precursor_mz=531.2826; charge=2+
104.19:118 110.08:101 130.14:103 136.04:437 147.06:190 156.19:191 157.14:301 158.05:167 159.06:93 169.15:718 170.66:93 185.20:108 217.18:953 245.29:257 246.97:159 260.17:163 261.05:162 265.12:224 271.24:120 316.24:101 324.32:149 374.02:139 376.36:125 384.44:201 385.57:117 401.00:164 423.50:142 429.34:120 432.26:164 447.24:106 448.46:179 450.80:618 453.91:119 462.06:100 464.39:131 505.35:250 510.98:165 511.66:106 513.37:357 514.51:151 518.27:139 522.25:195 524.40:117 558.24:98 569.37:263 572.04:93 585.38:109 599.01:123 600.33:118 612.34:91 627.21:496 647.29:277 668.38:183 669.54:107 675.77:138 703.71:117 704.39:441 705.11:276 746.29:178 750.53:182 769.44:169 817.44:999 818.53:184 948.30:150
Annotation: y1 at 147.06 | y2 at 260.17 | y4 at 518.27 | y5 at 647.29 | y5++ at 324.32 | y6 at 746.29 | y7 at 817.44 | y8 at 948.30 | b3 at 316.24 | a2 at 217.18 | prec-H2O++ at 522.25 | y7 iso1 at 818.53
Peptide: LMAVEEELK, probability 99%
Monoisotopic mass: 1060.5474 Da; Precursor error: +3.0 ppm; Explained intensity: 27%; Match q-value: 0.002; Organism: Homo sapiens; Precursor neutral mass: 1060.551 Da; Order not shown by the fragments: none

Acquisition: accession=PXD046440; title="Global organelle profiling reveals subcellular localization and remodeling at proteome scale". Species in the dataset: Homo sapiens and Human coronavirus OC43. The sample: strain: HEK293; material: cells. Digestion protease: trypsin. Precursors were fragmented using HCD; instrument: Orbitrap Fusion Lumos. Expect fragment mass errors of up to 0.5 m/z.